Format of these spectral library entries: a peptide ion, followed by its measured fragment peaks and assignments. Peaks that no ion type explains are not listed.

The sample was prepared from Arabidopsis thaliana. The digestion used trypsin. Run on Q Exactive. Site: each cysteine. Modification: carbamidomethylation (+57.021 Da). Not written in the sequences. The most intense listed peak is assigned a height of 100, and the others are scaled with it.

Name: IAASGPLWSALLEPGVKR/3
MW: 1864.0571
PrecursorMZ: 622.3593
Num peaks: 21
155.082 11 int GP
157.134 42 a2
159.092 23 imm(W)
175.119 36 y1
183.149 16 int PL-CO
185.129 43 b2
211.144 6 int PL
242.114 7 int SGP
243.135 5 int LE
268.166 13 int GPL
278.682 5 y5^2+
303.212 14 y2
355.199 5 int SGPL
539.327 8 y5-NH3
556.357 100 y5
685.403 26 y6
798.486 46 y7
911.568 26 y8
982.605 31 y9
1069.637 76 y10
1255.715 32 y11
Confidence in the match: almost certain

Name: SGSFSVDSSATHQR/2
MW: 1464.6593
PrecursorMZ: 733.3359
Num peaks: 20
110.072 14 imm(H)
120.081 88 imm(F)
145.061 16 b2
158.093 22 y1-NH3
175.120 78 y1
207.113 17 int SF-CO
214.083 14 b3-H2O
232.093 33 b3
235.109 14 int SF
302.135 20 int SVD
303.180 12 y2
361.154 6 b4-H2O
440.236 11 y3
541.289 10 y4
612.318 6 y5
699.360 17 y6
786.385 54 y7
901.415 100 y8
1000.481 26 y9
1087.516 55 y10
Confidence in the match: almost certain